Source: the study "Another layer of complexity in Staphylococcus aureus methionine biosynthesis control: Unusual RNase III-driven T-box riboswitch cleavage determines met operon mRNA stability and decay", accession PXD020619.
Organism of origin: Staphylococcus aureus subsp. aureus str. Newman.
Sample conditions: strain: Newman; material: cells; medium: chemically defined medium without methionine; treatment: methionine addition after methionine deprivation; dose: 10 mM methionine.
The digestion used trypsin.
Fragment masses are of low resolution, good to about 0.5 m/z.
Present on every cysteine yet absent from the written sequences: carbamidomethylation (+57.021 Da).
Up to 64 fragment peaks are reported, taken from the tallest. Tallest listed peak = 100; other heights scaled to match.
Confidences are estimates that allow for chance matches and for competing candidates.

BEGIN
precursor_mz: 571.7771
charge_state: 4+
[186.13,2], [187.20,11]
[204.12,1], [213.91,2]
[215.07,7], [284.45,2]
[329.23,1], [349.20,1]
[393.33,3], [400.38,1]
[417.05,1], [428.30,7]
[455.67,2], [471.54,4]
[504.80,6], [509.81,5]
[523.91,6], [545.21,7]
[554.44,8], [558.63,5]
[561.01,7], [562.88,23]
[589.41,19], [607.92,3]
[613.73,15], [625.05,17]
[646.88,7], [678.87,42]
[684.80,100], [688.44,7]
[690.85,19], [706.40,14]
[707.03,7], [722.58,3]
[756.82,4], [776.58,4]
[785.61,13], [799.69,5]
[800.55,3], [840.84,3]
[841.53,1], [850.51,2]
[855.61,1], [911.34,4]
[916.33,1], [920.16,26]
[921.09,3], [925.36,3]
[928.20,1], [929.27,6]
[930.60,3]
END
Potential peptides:
* TINVGTEGTYAPFSFHDKDGK: 0.90
Modifications: none
Precursor mass error: -0.6 ppm
Cleavages seen: 8 of 20
Protein match: Amino acid ABC transporter, amino acid-binding protein (NWMN_2313, A0A0H3KAB2)
Residues whose order the peaks leave open: T1-I2, G5-E7, P12-K21
Ion assignments: 684.80 (y(19)-H2O^3), 589.41 (y(10)^2), 690.85 (y(19)^3), 625.05 (y(11)^2), 613.73 (y(17)-H2O^3), 706.40 (y(12)^2), 785.61 (y(14)^2), 187.20 (a(2) or y(2)-NH3), 554.44 (b(11)^2), 428.30 (b(4)), 215.07 (b(2)), 756.82 (y(13)^2), 329.23 (b(3))